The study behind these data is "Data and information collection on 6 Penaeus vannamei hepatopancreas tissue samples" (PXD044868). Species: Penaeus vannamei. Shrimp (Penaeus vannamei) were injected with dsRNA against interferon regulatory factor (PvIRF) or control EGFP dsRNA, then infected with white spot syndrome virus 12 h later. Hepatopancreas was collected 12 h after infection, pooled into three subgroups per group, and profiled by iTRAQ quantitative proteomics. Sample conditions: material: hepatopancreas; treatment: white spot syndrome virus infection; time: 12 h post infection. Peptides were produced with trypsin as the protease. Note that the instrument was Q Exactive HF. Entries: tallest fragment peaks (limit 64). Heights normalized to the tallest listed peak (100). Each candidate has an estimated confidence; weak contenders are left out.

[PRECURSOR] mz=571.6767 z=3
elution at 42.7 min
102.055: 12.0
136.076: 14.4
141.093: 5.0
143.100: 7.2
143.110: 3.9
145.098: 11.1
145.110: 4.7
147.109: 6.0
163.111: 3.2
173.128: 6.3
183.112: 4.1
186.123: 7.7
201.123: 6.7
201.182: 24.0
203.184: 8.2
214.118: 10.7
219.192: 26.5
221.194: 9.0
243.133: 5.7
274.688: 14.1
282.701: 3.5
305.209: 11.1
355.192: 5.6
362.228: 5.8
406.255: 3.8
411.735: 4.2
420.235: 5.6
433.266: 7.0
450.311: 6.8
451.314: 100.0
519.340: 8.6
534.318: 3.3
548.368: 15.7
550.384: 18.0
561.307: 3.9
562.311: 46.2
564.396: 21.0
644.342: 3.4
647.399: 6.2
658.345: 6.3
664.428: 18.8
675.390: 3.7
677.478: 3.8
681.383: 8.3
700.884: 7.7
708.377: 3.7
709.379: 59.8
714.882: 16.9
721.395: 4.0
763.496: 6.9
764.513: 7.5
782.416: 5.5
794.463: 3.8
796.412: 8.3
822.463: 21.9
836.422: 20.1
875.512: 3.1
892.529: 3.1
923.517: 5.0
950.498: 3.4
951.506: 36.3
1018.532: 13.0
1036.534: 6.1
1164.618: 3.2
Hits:
1. [+304.2054]-DLTSVQ[+0.9840]SLLK[+304.2054] [good, 95%]
Mods: an iTRAQ 8-plex tag on the N-terminus, deamidation on Q6 and an iTRAQ 8-plex tag on K10
Elemental formula: C62[13C]14H133N17[15N]2O24
Calculated mass: 1712.0181 Da
Neutral mass: 1712.008 Da
Order not shown by the fragments: L2-S4, V5-Q6
Matched peaks:
102.055: 12.0 (?)
136.076: 14.4 (?)
141.093: 5.0 (?)
143.100: 7.2 (?)
143.110: 3.9 (?)
145.098: 11.1 (?)
145.110: 4.7 (?)
147.109: 6.0 (?)
163.111: 3.2 (?)
173.128: 6.3 (?)
183.112: 4.1 (?)
186.123: 7.7 (?)
201.123: 6.7 (?)
201.182: 24.0 (?)
203.184: 8.2 (?)
214.118: 10.7 (?)
219.192: 26.5 (?)
221.194: 9.0 (?)
243.133: 5.7 (?)
274.688: 14.1 (?)
282.701: 3.5 (y2++)
305.209: 11.1 (whole tag)
355.192: 5.6 (?)
362.228: 5.8 (?)
406.255: 3.8 (?)
411.735: 4.2 (?)
420.235: 5.6 (b1)
433.266: 7.0 (?)
450.311: 6.8 (?)
451.314: 100.0 (y1)
519.340: 8.6 (?)
534.318: 3.3 (?)
548.368: 15.7 (?)
550.384: 18.0 (?)
561.307: 3.9 (?)
562.311: 46.2 (?)
564.396: 21.0 (y2)
644.342: 3.4 (?)
647.399: 6.2 (y9++)
658.345: 6.3 (?)
664.428: 18.8 (?)
675.390: 3.7 (?)
677.478: 3.8 (y3)
681.383: 8.3 (?)
700.884: 7.7 (?)
708.377: 3.7 (?)
709.379: 59.8 (?)
714.882: 16.9 (?)
721.395: 4.0 (b4)
763.496: 6.9 (?)
764.513: 7.5 (y4)
782.416: 5.5 (?)
794.463: 3.8 (?)
796.412: 8.3 (?)
822.463: 21.9 (?)
836.422: 20.1 (?)
875.512: 3.1 (?)
892.529: 3.1 (?)
923.517: 5.0 (?)
950.498: 3.4 (?)
951.506: 36.3 (?)
1018.532: 13.0 (b7-H2O)
1036.534: 6.1 (b7)
1164.618: 3.2 (?)